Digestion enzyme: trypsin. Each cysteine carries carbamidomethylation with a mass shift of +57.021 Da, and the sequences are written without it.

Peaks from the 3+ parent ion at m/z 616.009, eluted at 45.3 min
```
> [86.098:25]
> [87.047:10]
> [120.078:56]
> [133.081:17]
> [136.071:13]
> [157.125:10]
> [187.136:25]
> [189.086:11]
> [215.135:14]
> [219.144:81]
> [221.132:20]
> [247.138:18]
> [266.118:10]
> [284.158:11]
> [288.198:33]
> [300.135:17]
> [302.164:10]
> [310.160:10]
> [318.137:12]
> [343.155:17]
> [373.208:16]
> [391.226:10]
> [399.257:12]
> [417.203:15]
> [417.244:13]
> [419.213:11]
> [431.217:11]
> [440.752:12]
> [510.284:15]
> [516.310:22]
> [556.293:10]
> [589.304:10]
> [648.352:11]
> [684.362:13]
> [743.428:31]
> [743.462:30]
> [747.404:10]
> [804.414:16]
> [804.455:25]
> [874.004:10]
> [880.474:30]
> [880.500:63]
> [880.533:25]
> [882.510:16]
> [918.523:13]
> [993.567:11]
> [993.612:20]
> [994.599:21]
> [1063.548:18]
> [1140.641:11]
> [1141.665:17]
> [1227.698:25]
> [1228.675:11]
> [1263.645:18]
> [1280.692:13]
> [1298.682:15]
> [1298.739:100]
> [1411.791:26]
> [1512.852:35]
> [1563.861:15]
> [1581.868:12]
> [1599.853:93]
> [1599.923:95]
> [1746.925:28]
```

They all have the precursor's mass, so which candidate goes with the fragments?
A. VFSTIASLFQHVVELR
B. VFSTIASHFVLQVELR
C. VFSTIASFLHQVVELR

C
Matched ions (b and y): 11 for A, 9 for B and 13 for C.

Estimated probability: 0.99
Matched peaks:
86.098  immonium L/I
120.078  immonium F
219.144  a2
247.138  b2
288.198  y2
373.208  int STIA
417.203  b4-H2O
417.244  y3
440.752  y7²⁺
516.310  y4
743.428  y6
880.500  y7
993.567  y8
1140.641  y9
1227.698  y10
1280.692  y11-H2O
1298.739  y11
1411.791  y12
1512.852  y13
1581.868  y14-H2O
1599.853  y14
1746.925  y15